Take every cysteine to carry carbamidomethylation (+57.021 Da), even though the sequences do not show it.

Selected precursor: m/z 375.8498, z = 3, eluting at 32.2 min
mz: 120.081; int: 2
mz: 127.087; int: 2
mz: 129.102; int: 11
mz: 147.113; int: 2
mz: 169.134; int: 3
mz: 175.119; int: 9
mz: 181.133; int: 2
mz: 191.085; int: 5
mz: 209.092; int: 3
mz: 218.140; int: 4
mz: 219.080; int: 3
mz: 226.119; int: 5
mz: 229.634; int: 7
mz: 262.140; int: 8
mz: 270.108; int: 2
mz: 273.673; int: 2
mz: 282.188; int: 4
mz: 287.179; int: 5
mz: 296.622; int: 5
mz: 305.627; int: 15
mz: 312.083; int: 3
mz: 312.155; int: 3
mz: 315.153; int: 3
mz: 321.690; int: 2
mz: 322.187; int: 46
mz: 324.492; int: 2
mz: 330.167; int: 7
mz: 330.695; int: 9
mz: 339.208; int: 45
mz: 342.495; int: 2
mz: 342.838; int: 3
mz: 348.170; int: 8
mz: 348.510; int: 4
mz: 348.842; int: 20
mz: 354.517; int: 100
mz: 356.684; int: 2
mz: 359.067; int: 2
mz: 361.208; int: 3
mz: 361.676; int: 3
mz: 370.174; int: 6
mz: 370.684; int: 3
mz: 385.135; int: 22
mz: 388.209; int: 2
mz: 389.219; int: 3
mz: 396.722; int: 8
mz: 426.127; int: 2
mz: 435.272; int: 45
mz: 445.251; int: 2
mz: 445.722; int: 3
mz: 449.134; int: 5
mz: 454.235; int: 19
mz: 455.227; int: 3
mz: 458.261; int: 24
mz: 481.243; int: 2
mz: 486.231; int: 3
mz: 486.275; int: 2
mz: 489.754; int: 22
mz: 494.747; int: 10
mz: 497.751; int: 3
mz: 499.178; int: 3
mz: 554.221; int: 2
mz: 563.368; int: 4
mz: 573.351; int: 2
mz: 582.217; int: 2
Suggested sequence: M(+15.99)ADDNKLFR
Estimated confidence: very high
Elemental formula: C47H76N14O16S
Calculated mass: 1124.5284 Da
Matched intensity: 65%
Residues the ladder does not order: none
Fragment annotation: 175.119 [y1], 322.187 [y2], 435.272 [y3], 218.140 [y3^2], 563.368 [y4], 282.188 [y4^2], 339.208 [y5^2], 396.722 [y6^2], 454.235 [y7^2], 489.754 [y8^2], 219.080 [b2], 449.134 [b4], 273.673 [y4-NH3^2], 330.695 [y5-NH3^2], 388.209 [y6-NH3^2], 445.722 [y7-NH3^2], 481.243 [y8-NH3^2], 270.108 [b3-CH4SO], 385.135 [b4-CH4SO], 499.178 [b5-CH4SO], 191.085 [a2], 354.517 [parent-CH4SO^3], 370.174 [parent-NH3^3], 120.081 [imm. F]

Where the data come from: Sampled organism(s): Homo sapiens. Protein digestion was performed with trypsin. Ion dissociation was performed by HCD.